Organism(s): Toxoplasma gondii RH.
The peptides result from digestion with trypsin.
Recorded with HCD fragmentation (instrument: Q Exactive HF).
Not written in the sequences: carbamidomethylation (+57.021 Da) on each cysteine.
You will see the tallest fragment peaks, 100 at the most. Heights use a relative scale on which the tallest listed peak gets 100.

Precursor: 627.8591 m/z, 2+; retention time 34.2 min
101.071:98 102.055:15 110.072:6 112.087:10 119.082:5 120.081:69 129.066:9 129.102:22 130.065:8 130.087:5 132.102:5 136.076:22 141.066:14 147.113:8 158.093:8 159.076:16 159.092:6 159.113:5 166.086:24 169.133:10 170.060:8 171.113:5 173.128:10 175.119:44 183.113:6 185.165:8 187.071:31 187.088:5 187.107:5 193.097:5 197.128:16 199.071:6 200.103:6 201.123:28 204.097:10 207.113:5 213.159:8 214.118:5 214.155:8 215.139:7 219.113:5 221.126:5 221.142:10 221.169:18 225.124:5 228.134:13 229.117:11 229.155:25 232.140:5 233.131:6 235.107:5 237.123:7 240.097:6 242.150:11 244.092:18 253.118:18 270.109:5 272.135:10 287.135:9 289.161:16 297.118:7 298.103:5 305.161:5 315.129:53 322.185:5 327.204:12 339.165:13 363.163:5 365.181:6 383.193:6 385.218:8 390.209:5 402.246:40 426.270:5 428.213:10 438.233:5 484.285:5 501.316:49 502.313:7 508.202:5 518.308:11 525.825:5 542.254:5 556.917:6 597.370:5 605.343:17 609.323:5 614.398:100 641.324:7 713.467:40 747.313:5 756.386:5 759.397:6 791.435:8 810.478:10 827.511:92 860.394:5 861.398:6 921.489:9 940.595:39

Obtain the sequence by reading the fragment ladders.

The precursor ion (m/z 627.8591, charge 2+) has a neutral mass of 1253.704 Da.

From the C-terminus, the y series, with water plus one proton (19.018) as its origin:
y1 175.119: +156.101 = R
y2 289.161: +114.042 = N
y3 402.246: +113.085 = L/I
y4 501.316: +99.070 = V
y5 614.398: +113.082 = L/I
y6 713.467: +99.069 = V
y7 827.511: +114.044 = N
y8 940.595: +113.084 = L/I
Step from the final y ion to the whole peptide (MH+): 314.12 = a stretch of undetermined residues

b ions, from the N-terminus, starting at a proton (1.007):
b 187.071: +186.064 = perhaps W, or A + D, or E + G (order unknown)
b 315.129: +128.058 = Q
b 428.213: +113.084 = L/I
b 542.254: +114.041 = N
b 641.324: +99.070 = V

Sequence with mass gaps: [186.064 Da]QLNVLVLNR. Read L as L or I.

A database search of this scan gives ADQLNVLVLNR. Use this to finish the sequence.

- AD: calculated 186.064, observed 186.064
Calculated mass 1253.709 Da; observed 1253.704 Da.

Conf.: good
What each peak is: 614.40 is y5, 101.07 is imm Q, 827.51 is y7, 315.13 is b3, 501.32 is y4, 175.12 is y1, 713.47 is y6, 402.25 is y3, 940.60 is y8, 187.07 is b2, 244.09 is int(DQ), 159.08 is a2, 289.16 is y2, 228.13 is int(LN), 327.20 is int(LNV), 242.15 is int(QL), 428.21 is b4, 810.48 is y7-NH3, 272.14 is y2-NH3, 112.09 is imm R-NH3, 287.14 is a3, 185.17 is int(VL-CO), 385.22 is y3-NH3, 158.09 is y1-NH3, 213.16 is int(VL), 214.16 is int(QL-CO), 297.12 is b3-H2O, 641.32 is b6, 542.25 is b5, 426.27 is int(NVLV), 214.12 is int(NV), 484.29 is y4-NH3, 298.10 is b3-NH3, 597.37 is y5-NH3